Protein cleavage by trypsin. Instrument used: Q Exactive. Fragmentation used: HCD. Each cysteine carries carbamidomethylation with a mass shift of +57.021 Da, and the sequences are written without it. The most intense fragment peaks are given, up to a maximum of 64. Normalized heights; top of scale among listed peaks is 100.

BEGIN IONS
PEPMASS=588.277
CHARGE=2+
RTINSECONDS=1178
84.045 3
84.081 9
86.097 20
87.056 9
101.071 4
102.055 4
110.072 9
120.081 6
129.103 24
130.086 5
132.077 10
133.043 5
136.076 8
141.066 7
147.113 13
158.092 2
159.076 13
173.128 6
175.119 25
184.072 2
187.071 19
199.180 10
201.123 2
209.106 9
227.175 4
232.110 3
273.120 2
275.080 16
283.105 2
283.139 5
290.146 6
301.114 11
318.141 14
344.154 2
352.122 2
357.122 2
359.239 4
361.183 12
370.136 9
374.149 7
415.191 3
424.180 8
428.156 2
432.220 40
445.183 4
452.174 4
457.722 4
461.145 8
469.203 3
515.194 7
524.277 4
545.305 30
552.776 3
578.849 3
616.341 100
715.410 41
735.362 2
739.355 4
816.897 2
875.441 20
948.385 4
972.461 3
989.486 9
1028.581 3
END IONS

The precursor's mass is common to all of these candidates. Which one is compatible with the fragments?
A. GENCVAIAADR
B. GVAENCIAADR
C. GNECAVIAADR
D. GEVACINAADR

A. The b and y ions that match come to 12 for A, 5 for B, 9 for C and 6 for D.

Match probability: 99%
Matched peaks:
m/z 84.045: Imm-E-H2O
m/z 86.097: Imm-L/I
m/z 87.056: Imm-N
m/z 102.055: Imm-E
m/z 133.043: Imm-C(cam)
m/z 158.092: y1-NH3
m/z 159.076: a2
m/z 175.119: y1
m/z 187.071: b2
m/z 273.120: a3
m/z 275.080: int. NC
m/z 283.105: b3-H2O
m/z 290.146: y2
m/z 301.114: b3
m/z 344.154: y3-NH3
m/z 361.183: y3
m/z 374.149: int. NCV
m/z 415.191: y4-NH3
m/z 432.220: y4
m/z 461.145: b4
m/z 545.305: y5
m/z 616.341: y6
m/z 715.410: y7
m/z 875.441: y8
m/z 972.461: y9-NH3
m/z 989.486: y9